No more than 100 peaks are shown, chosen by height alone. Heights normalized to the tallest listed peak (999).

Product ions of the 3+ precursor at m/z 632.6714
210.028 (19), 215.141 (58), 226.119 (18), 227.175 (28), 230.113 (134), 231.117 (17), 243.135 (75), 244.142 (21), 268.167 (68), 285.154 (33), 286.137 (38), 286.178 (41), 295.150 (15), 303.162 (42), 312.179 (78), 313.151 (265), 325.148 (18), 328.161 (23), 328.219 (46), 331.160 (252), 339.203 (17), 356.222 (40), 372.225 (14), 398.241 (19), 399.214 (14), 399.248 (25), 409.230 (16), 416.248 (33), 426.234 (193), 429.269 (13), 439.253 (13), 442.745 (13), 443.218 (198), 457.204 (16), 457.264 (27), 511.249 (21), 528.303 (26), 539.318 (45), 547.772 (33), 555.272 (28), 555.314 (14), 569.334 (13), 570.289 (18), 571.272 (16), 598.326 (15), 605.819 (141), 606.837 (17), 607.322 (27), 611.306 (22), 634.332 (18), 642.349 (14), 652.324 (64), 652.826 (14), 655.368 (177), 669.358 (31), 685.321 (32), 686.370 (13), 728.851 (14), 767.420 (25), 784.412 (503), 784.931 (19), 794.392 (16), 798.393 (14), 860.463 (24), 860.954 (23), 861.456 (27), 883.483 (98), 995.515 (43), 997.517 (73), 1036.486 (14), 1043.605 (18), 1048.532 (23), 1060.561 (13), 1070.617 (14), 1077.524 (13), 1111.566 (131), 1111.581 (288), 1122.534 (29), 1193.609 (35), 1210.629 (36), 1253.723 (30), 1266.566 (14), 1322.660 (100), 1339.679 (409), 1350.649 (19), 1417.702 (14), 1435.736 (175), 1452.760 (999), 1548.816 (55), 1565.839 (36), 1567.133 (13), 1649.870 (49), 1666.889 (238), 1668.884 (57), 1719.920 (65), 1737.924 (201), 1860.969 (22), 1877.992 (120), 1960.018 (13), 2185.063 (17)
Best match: SAATILEVNNVEVIMHR
Certainty: 99%
PTMs: none
Molecular formula: C81H138N24O26S
Monoisotopic mass: 1894.9935 Da
Precursor error: -0.6 ppm
Intensity explained: 76%
Backbone bonds with an ion: 14 of 16
From protein: Large ribosomal subunit protein uL3m (MRPL9, P31334)
Location: 80-96
Precursor neutral mass: 1894.992 Da
Stretches of unproven order: S1-A2, V13-I14
Ions assigned: 1452.760: y12, 784.412: y6, 1339.679: y11, 313.151: b4-H2O, 331.160: b4, 1666.889: y14, 1737.924: y15, 443.218: y3, 426.234: b5-H2O, 655.368: y5, 1435.736: y12-NH3, 605.819: y10++, 230.113: b3, 1111.566: y9, 1322.660: y11-NH3, 883.483: y7, 312.179: y2, 243.135: internal LE, 997.517: y8, 268.167: internal ATI-H2O, 1719.920: y15-H2O, 215.141: internal TI, 1548.816: y13-NH3, 1649.870: y14-NH3, 539.318: b6-H2O, 995.515: b10-H2O, 286.178: internal ATI, 1210.629: y10, 1565.839: y13, 1193.609: y10-NH3, 547.772: y9-NH3++, 227.175: internal IL, 861.456: b16++, 457.264: internal TILE, 767.420: b8-H2O, 860.463: y15-H2O++, 328.161: internal VNN, 860.954: y15-NH3++, 231.117: b3 13C, 457.204: internal EVNN, 295.150: y2-NH3, 686.370: b7

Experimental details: In terms of species, the sample is from Saccharomyces cerevisiae. Experimental condition: material: mitochondria. Digestion enzyme: trypsin. What were the spectra measured on? impact II. Where isotope peaks gave a fragment's charge, it was converted to its singly charged m/z.